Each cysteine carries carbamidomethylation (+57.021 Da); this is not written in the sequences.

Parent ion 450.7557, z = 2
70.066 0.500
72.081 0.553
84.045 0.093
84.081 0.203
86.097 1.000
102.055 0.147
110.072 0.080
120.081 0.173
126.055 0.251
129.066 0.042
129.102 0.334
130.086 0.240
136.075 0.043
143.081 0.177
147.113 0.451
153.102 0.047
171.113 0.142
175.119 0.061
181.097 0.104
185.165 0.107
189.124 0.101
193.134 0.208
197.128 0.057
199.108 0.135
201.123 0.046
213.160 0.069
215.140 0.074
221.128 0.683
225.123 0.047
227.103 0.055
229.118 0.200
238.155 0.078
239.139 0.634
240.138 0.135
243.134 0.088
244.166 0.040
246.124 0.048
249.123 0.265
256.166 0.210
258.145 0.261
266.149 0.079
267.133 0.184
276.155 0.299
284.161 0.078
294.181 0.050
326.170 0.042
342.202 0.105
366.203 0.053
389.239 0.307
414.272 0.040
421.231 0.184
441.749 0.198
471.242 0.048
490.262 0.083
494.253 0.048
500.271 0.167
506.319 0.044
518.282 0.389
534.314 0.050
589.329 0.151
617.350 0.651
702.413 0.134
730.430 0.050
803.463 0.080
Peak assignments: 147.113: y1 +K, 276.155: y2 +E, 389.239: y3 +I, 518.282: y4 +E, 617.350: y5 +V, 730.430: y6 +L, 284.161: b2 +(ac)-QL, 129.102: y1-H2O, 130.086: y1-NH3, 258.145: y2-H2O, 500.271: y4-H2O, 266.149: b2-H2O, 267.133: b2-NH3, 366.203: b3-NH3, 143.081: a1, 256.166: a2, 441.749: precursor-H2O++, 185.165: LV-CO internal, 201.123: VE-CO internal, 213.160: LV internal, 215.140: EI-CO internal, 225.123: EI-H2O internal, 229.118: VE internal, 243.134: EI internal, 342.202: LVE internal, 471.242: VEIE internal, 72.081: imm. V, 84.045: imm. E-H2O, 84.081: imm. K-NH3, 86.097: imm. L/I, 102.055: imm. E
Sequence: (ac)-QLVEIEK
Confidence in the match: 0.75
Alternatives: none of these - 0.25
Neutral mass: 899.497 Da

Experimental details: Source organism: Homo sapiens. Conditions of this sample: material: wound fluid; clinical group: fingertip amputation wound; treatment: silicone finger cap. Cleaved with trypsin. Measured on Q Exactive HF.